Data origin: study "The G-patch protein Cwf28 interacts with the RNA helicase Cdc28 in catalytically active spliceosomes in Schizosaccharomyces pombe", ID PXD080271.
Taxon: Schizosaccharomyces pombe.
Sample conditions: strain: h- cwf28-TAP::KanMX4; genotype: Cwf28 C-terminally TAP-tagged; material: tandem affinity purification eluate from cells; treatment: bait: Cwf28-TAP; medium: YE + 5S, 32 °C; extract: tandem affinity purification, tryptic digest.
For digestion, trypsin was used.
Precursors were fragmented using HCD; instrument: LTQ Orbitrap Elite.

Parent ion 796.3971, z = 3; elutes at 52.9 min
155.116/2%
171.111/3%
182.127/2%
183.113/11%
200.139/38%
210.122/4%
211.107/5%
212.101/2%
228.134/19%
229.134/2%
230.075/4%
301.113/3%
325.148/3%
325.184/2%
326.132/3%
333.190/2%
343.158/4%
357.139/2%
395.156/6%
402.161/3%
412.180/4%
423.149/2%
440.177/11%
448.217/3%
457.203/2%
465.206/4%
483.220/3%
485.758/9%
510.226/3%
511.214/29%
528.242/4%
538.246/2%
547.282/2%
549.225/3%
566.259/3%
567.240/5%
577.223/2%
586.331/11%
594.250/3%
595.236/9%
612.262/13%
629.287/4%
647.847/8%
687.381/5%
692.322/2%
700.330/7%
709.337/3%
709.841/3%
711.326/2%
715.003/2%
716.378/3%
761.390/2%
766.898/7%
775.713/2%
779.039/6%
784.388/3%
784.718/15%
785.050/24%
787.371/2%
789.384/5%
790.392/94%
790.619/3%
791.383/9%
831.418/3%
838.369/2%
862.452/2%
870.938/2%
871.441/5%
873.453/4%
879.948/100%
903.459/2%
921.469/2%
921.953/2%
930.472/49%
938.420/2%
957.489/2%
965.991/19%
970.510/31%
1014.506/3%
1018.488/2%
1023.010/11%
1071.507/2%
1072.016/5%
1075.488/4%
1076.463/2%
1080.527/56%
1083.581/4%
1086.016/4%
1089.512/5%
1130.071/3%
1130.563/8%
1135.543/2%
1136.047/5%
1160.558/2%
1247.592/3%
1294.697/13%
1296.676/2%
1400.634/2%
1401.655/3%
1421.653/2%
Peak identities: 586.331 = y5 | 687.381 = y6 +T | 873.453 = y7 +W | 970.510 = y8 +P | 485.758 = y8(2+) | 1083.581 = y9 +L | 1294.697 = y11 +PN | 647.847 = y11(2+) | 716.378 = y12(2+) +H | 766.898 = y13(2+) +T | 831.418 = y14(2+) +E | 879.948 = y15(2+) +P | 930.472 = y16(2+) +T | 965.991 = y17(2+) +A | 1023.010 = y18(2+) +N | 1080.527 = y19(2+) +D | 1130.071 = y20(2+) +V | 228.134 = b2 +QV | 343.158 = b3 +D | 457.203 = b4 +N | 528.242 = b5 +A | 629.287 = b6 +T | 709.337 = b13(2+) | 870.938 = y15-H2O(2+) | 871.441 = y15-NH3(2+) | 921.469 = y16-H2O(2+) | 921.953 = y16-NH3(2+) | 957.489 = y17-NH3(2+) | 1014.506 = y18-NH3(2+) | 1072.016 = y19-NH3(2+) | 210.122 = b2-H2O | 211.107 = b2-NH3 | 325.148 = b3-H2O | 326.132 = b3-NH3 | 440.177 = b4-NH3 | 510.226 = b5-H2O | 511.214 = b5-NH3 | 612.262 = b6-NH3 | 938.420 = b9-H2O | 1075.488 = b10-H2O | 1076.463 = b10-NH3 | 538.246 = b10-H2O(2+) | 1400.634 = b13-NH3 | 700.330 = b13-H2O(2+) | 200.139 = a2 | 790.392 = p-H2O(3+) | 212.101 = internal PN | 230.075 = internal DN | 301.113 = internal DNA | 325.184 = internal PNL | 402.161 = internal DNAT | 465.206 = internal PETH | 709.841 = b13(2+) isotope
Match: QVDNATPETHPNLPWTPSNLR (prob. 0.99)
Modified residues: none
Chemical formula: C104H159N31O34
Error: +1.2 ppm
Intensity explained: 77%
From protein: Pre-mRNA-splicing factor prp5 (prp5, O13615)
Protein positions: 450-470
Protein's organism: Schizosaccharomyces pombe
Residues whose order the peaks leave open: P11-N12, P17-R21